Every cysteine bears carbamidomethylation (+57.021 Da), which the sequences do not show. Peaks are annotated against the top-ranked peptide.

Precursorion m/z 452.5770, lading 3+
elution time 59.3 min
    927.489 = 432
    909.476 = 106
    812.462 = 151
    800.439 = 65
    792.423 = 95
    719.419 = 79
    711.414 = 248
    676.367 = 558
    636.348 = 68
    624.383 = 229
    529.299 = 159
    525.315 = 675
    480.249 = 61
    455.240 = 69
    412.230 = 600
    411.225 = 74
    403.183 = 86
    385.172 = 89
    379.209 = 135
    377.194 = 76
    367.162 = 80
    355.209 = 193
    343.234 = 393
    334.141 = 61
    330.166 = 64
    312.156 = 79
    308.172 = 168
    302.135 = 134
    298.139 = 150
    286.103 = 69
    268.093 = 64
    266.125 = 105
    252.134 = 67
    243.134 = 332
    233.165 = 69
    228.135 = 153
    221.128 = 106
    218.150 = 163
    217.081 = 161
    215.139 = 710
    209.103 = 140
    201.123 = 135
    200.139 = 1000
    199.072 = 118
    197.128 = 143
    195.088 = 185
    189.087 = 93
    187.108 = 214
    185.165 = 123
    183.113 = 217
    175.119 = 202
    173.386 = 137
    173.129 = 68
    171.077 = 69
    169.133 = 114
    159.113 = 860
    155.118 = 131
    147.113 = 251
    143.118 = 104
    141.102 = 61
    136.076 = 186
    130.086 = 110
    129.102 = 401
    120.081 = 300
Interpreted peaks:
147.113  y1 +K
218.150  y2 +A
355.209  y3 +H
412.230  y4 +G
525.315  y5 +L
624.383  y6 +V
711.414  y7 +S
812.462  y8 +T
927.489  y9 +D
243.134  b2 +LE
330.166  b3 +S
129.102  y1-18
130.086  y1-17
200.139  y2-18
201.123  y2-17
909.476  y9-18
455.240  y9-18^2+
312.156  b3-18
411.225  b4-18
215.139  a2
266.125  int(GHA)
302.135  int(SVD)
308.172  int(LGH)
379.209  int(LGHA)
403.183  int(SVDT)
Proposed peptide: LESVDTSVLGHAK
Probability: 99%
PTMs: none | Calculated mass: 1354.7092 Da | Explained intensity: 52% | Neutral mass: 1354.709 Da

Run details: Sample conditions: organism: human gut microbiota; material: fecal microbes (stool). The sample was digested using trypsin. The spectra come from Orbitrap Fusion, and fragmentation was by HCD.